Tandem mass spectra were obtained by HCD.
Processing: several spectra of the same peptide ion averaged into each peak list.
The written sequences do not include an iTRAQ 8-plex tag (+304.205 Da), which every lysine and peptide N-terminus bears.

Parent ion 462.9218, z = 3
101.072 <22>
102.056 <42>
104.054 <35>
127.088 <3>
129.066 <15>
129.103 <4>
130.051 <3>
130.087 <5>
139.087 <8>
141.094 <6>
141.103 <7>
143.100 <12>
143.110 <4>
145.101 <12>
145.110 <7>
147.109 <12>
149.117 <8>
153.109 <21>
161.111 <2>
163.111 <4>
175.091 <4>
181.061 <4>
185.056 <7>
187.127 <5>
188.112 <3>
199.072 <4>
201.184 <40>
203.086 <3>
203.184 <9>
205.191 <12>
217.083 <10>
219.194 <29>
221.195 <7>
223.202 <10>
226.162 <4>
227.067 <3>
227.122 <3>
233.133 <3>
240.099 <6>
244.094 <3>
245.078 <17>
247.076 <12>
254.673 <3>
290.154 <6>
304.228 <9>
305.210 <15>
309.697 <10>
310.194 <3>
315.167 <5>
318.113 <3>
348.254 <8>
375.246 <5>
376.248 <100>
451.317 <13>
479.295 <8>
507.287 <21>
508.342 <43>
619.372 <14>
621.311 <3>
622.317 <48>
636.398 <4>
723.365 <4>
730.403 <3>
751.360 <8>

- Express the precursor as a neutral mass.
  Subtract 1.00728 from the m/z and multiply the result by 3: 1385.744 Da.

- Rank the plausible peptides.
  AMDEQGK (0.99)

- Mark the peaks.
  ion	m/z
immonium Q	101.07
immonium E	102.06
immonium M	104.05
internal-DE-CO	217.08
y(1)^2+	226.16
internal-DE-H2O	227.07
internal-DE	245.08
internal-MD	247.08
y(2)^2+	254.67
whole tag	305.21
a(1)	348.25
b(1)	376.25
y(1)	451.32
a(2)	479.30
b(2)	507.29
y(2)	508.34
y(3)-NH3	619.37
b(3)	622.32
y(3)	636.40
a(4)	723.37
b(4)	751.36